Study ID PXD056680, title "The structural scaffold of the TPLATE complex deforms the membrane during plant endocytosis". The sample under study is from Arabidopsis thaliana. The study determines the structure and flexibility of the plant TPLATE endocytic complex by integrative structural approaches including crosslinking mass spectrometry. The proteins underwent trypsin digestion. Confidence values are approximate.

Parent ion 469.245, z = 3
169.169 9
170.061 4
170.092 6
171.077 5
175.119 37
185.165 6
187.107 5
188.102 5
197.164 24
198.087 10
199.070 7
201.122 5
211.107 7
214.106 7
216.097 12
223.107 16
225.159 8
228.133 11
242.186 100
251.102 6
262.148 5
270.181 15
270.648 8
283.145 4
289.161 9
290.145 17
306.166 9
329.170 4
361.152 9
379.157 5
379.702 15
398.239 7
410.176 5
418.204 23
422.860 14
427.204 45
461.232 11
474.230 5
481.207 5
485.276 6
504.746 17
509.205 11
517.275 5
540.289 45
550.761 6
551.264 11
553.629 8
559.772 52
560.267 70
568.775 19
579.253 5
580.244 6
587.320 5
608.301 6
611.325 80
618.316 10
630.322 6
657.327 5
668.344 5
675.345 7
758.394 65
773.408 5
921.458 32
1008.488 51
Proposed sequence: [Carbamidomethyl]-LVQSYFALHDR
Reliability: probable, 85%
Elemental formula: C64H96N18O18
Monoisotopic mass: 1404.7150 Da
Share of listed intensity explained: 76%
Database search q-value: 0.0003
Neutral mass: 1404.713 Da
Fragment matches: 242.19: a2, 611.33: y5, 560.27: y9-NH3^2, 758.39: y6, 559.77: y9-H2O^2, 1008.49: y8, 540.29: y4, 427.20: y3, 175.12: y1, 921.46: y7, 568.78: y9^2, 504.75: y8^2, 290.15: y2, 223.11: internal-SY-CO, 270.18: b2, 379.70: y6^2, 216.10: internal-QS, 228.13: internal-VQ, 461.23: y7^2, 618.32: y10^2, 198.09: internal-QS-H2O, 306.17: y5^2, 270.65: y4^2, 214.11: y3^2, 398.24: b3, 251.10: internal-SY, 630.32: b5-H2O, 485.28: b4, 188.10: internal-QS-CO, 410.18: y3-NH3